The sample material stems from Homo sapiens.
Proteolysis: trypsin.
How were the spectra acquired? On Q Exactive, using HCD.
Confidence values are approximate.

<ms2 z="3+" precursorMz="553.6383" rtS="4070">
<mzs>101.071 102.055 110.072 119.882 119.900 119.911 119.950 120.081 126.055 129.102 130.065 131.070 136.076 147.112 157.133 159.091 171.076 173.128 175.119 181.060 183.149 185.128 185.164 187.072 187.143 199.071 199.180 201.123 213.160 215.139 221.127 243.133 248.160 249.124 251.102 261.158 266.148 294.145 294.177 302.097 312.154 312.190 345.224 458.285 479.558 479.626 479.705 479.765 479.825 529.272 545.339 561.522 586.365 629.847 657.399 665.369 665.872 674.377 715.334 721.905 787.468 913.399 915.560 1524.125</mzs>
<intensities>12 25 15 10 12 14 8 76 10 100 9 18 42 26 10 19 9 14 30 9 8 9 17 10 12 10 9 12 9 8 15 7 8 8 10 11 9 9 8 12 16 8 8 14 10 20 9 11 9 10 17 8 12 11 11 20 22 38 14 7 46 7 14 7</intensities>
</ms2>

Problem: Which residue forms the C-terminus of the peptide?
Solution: R, that is, arginine.

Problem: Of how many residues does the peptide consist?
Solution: Residues: 15.

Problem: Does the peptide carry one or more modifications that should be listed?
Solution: No, none.

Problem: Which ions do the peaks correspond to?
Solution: 175.12 y1+, 345.22 y3+, 545.34 y5+, 674.38 y6+, 787.47 y7+, 915.56 y8+, 458.29 y8++, 629.85 y11++, 665.37 y12++, 721.91 y13++, 199.07 b2-H2O+, 312.15 b3-H2O+, 102.06 a1+, 302.10 internal-ADD, 665.87 y12++ isotope

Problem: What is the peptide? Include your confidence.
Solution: ESLADDLKIESLGLR [near certain, 99%]

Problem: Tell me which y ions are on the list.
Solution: y1, y3, y5, y6, y7, y8, y11, y12 and y13.